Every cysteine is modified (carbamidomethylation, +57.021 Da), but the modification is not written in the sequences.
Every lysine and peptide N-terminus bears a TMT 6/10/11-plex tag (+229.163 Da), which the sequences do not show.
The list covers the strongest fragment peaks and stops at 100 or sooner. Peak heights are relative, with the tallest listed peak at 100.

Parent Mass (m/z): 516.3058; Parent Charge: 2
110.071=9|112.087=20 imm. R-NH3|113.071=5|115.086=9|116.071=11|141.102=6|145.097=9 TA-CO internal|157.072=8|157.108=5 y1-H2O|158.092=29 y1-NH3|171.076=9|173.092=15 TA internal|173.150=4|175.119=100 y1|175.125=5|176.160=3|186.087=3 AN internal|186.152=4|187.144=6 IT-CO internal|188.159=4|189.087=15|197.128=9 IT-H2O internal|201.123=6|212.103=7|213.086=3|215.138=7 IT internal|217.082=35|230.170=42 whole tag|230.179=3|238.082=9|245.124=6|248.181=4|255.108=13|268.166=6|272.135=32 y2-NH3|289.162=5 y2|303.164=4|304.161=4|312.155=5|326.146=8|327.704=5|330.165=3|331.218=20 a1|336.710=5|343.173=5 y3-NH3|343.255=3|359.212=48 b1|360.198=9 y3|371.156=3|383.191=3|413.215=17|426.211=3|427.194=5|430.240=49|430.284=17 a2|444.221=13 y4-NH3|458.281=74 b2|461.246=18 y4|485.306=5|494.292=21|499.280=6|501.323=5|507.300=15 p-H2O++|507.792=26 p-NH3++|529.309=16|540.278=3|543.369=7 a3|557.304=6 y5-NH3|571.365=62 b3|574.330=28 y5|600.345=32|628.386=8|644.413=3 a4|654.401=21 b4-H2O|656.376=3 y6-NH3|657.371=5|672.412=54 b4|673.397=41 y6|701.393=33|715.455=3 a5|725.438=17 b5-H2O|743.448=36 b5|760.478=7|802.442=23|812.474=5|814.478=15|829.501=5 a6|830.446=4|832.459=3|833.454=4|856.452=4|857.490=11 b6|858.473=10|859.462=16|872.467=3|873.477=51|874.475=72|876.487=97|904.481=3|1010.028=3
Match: EVITANR
P(correct): 99%
PTMs: only the fixed ones; Molecular formula: C41[13C]4H79N12[15N]O14; Calculated mass: 1030.5974 Da; Mass error: -0.3 ppm; Share of listed intensity explained: 52%; Bond coverage: 6 of 6; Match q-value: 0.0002; Observed mass: 1030.597 Da; Residues the ladder does not order: none

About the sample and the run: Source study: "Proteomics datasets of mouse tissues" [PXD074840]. Taxon: Mus musculus. Conditions of this sample: strain: C57BL/6N; sex: male and female mixed in TMT set. Digestion: trypsin. Acquisition details: instrument Orbitrap Exploris 240, fragmentation HCD.